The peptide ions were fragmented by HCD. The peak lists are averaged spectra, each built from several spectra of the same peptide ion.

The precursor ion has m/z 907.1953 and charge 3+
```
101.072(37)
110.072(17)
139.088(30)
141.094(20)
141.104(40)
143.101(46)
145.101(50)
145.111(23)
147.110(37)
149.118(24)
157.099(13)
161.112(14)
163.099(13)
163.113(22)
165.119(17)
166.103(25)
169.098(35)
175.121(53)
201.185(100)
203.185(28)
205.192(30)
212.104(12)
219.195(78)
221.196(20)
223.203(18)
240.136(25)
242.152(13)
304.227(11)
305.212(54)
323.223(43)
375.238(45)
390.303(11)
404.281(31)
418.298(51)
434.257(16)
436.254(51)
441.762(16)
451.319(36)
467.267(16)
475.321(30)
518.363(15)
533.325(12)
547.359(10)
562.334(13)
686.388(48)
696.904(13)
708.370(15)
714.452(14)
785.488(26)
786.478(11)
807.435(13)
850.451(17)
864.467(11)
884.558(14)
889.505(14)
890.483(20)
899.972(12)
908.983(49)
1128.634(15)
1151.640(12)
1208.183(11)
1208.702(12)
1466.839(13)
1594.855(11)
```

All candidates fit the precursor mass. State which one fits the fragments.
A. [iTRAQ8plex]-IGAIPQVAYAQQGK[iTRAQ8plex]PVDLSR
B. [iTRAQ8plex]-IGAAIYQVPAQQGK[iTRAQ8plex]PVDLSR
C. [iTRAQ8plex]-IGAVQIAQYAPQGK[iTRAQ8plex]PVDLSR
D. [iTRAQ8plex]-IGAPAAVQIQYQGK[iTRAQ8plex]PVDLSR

The answer is D, [iTRAQ8plex]-IGAPAAVQIQYQGK[iTRAQ8plex]PVDLSR.

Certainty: 99%
Interpreted peaks:
* 175.121 = y1
* 375.238 = y3
* 686.388 = y6
* 1466.839 = y10
* 1151.640 = y19++
* 418.298 = b1
* 475.321 = b2
* 714.452 = b5
* 785.488 = b6
* 884.558 = b7
* 390.303 = a1
* 518.363 = a3
* 240.136 = APA internal
* 242.152 = AAV internal
* 467.267 = PAAVQ internal
* 101.072 = immonium Q
* 305.212 = whole tag
* 786.478 = b6 isotope